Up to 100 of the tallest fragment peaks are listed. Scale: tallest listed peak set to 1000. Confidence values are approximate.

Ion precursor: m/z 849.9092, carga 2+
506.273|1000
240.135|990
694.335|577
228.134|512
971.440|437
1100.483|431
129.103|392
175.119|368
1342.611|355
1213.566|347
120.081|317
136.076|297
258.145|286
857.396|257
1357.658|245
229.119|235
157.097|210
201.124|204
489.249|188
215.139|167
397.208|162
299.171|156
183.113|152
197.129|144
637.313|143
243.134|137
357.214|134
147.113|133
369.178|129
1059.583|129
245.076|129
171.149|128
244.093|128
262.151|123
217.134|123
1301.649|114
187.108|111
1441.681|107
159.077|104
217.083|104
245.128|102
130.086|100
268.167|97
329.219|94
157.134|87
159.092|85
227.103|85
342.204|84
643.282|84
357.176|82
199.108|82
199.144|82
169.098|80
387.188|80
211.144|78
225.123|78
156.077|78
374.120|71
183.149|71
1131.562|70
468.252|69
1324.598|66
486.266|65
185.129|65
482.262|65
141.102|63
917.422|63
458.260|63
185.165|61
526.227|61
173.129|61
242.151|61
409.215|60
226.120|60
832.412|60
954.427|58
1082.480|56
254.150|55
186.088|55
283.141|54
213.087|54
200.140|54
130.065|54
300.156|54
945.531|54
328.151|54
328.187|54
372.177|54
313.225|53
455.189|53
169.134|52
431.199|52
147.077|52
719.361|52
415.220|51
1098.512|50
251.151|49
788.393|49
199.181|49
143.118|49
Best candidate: ASVVELENYGMPFSR 99%
PTMs: none | Chemical formula: C75H115N19O24S | Precursor error: -2.6 ppm | Intensity explained: 60% | From protein: Succinate dehydrogenase [ubiquinone] flavoprotein subunit, mitochondrial (Sdha, Q8K2B3) | Protein positions: 148-162 | Taxon: Mus musculus | Observed mass: 1697.804 Da | Peptide ends: one end was not made by the enzyme | Residues the ladder does not order: A1-S2
What each peak is: 506.273 y4, 240.135 b3-H2O, 694.335 y6, 971.440 y8, 1100.483 y9, 175.119 y1, 1342.611 y11, 1213.566 y10, 120.081 Imm-F, 136.076 Imm-Y, 258.145 b3, 857.396 y7, 229.119 VE internal, 201.124 VE-CO internal, 489.249 y4-NH3, 215.139 EL-CO internal, 637.313 y5, 243.134 EL internal, 357.214 b4, 171.149 VV-CO internal, 244.093 EN internal, 262.151 y2, 217.134 PF-CO internal, 187.108 SV internal, 1441.681 y12, 159.077 b2, 245.128 PF internal, 329.219 a4, 342.204 VEL internal, 357.176 LEN internal, 199.144 VV internal, 169.098 SV-H2O internal, 225.123 EL-H2O internal, 1324.598 y11-H2O, 409.215 y3, 1082.480 y9-H2O, 328.187 VVE internal, 372.177 ELE internal, 415.220 SVVE internal

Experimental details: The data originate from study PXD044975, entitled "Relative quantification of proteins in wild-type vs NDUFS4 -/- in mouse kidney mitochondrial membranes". Species sampled: Mus musculus. Conditions of this sample: material: kidney mitochondrial membranes; genotype: wild type; health: healthy; time: age 4-5 weeks. The enzyme used for digestion was trypsin. Run on Q Exactive HF, fragmented with HCD.